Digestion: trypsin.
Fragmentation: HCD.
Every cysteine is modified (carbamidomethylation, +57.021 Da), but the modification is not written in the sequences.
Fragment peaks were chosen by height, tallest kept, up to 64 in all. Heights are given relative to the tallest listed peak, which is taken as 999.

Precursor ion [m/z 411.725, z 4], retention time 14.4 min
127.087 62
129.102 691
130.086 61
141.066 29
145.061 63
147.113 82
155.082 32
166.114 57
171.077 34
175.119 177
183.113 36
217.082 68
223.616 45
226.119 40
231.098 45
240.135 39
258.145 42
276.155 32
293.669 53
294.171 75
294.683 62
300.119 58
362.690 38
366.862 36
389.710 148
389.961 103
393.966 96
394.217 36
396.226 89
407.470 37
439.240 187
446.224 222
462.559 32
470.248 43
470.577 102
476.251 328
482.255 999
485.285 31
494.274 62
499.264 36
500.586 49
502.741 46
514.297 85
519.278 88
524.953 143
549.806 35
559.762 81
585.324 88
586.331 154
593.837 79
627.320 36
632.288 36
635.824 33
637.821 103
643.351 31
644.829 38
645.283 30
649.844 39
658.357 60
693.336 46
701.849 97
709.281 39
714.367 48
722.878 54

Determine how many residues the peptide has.
13 amino acid residues.

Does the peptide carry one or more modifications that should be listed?
No modifications to list.

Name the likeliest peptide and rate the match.
AKEEAERLEKERR (99%)

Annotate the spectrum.
175.119: y1 | 166.114: y2^2+ | 294.683: y4^2+ | 593.837: y9^2+ | 396.226: y9^3+ | 658.357: y10^2+ | 439.240: y10^3+ | 722.878: y11^2+ | 482.255: y11^3+ | 524.953: y12^3+ | 393.966: y12^4+ | 485.285: y7-NH3^2+ | 549.806: y8-NH3^2+ | 585.324: y9-NH3^2+ | 649.844: y10-NH3^2+ | 714.367: y11-NH3^2+ | 183.113: b2-NH3 | 407.470: prec-NH3^4+ | 394.217: y12^4+ iso1